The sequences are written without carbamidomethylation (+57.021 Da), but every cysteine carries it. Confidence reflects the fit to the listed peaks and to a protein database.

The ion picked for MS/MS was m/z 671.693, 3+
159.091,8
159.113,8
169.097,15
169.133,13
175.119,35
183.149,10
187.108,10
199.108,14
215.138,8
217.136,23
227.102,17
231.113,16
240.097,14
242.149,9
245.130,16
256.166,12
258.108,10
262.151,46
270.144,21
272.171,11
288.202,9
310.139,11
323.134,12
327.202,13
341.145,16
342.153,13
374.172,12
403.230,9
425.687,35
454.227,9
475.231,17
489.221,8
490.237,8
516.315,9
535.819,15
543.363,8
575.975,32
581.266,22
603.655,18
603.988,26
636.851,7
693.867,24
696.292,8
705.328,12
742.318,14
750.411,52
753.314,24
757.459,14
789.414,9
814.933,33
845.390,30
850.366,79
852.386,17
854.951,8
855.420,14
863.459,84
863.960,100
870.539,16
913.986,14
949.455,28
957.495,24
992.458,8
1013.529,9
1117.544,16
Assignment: VSTPELNSDRIEELAALR, almost certain
Modified residues: none
Matched intensity: 41%
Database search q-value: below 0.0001
Neutral mass: 2012.057 Da
Stretches of unproven order: S8-D9, R10-E13, L14-A16
Peaks accounted for:
m/z 863.96: y_15^2+ isotope
m/z 863.46: y_15^2+
m/z 750.41: y_13^2+
m/z 175.12: y_1
m/z 814.93: y_14^2+
m/z 575.98: y_15^3+
m/z 957.50: y_17^2+
m/z 693.87: y_12^2+
m/z 270.14: b_3-H2O
m/z 535.82: y_9^2+
m/z 169.10: b_2-H2O
m/z 913.99: y_16^2+
m/z 256.17: internal LAA
m/z 187.11: b_2
m/z 454.23: internal PELN
m/z 288.20: y_2
m/z 543.36: y_5
m/z 159.11: a_2
m/z 854.95: y_15-NH3^2+
m/z 636.85: y_11^2+
Looks chimeric with: FGHFIDGAFTAPGDGFDSR, 3+, precursor 671.97. Ions: y_2 262.15, b_3 342.15, b_4 489.22, y_5 581.27, y_6 696.29, y_7 753.31, b_8 845.39, y_8 850.37, b_9 992.46

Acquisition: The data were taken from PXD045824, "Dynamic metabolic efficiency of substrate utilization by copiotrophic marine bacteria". Organisms in this study: Alteromonas macleodii and Ruegeria pomeroyi DSS-3. Conditions of this sample: strain: DSS-3; material: cells; medium: acetate. The peptides come from proteins digested with trypsin. Data were collected on Orbitrap Fusion.